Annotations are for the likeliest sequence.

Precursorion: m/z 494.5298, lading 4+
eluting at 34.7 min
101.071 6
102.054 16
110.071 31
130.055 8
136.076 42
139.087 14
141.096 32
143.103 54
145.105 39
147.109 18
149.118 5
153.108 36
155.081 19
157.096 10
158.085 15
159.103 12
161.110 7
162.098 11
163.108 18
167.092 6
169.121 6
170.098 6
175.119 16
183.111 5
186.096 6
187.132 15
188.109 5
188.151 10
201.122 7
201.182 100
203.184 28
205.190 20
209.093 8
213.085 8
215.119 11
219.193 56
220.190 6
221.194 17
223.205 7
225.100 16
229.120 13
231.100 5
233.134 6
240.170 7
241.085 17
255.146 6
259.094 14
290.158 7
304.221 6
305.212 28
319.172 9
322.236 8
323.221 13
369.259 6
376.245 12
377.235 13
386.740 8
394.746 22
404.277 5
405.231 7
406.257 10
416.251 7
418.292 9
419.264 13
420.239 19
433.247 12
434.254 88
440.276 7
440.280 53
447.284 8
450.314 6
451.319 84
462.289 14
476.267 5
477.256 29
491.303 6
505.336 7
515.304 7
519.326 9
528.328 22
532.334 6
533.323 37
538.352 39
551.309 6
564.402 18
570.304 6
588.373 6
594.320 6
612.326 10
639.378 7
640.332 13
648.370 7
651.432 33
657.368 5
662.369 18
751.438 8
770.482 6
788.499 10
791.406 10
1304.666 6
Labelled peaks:
y1	451.32
y2	564.40
y3	651.43
y4	788.50
y4++	394.75
y7++	528.33
y9++	657.37
b1	434.25
b2	533.32
b3	662.37
b4	791.41
y4-H2O	770.48
y7-H2O++	519.33
y9-H2O++	648.37
b2-H2O	515.30
a1	406.26
a2	505.34
E immonium	102.05
H immonium	110.07
whole tag	305.21
Best match: [iTRAQ8plex]-EVEEEPGIHSLK[iTRAQ8plex] (very strong)
Formula: C73[13C]14H143N21[15N]2O28 | Calculated mass: 1974.0883 Da | Cleavages seen: 9 of 11 | Protein: Hypoxia up-regulated protein 1 (HYOU1, Q9Y4L1) | Position in protein: 452-463 | Measured neutral mass: 1974.090 Da | Order not fixed by the main ion series: P6-I8

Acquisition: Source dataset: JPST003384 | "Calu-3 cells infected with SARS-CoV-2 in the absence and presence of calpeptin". Taxonomy: Homo sapiens. Recorded for this sample: strain: Calu-3; material: cells. Digest: trypsin. The data come from TripleTOF 5600.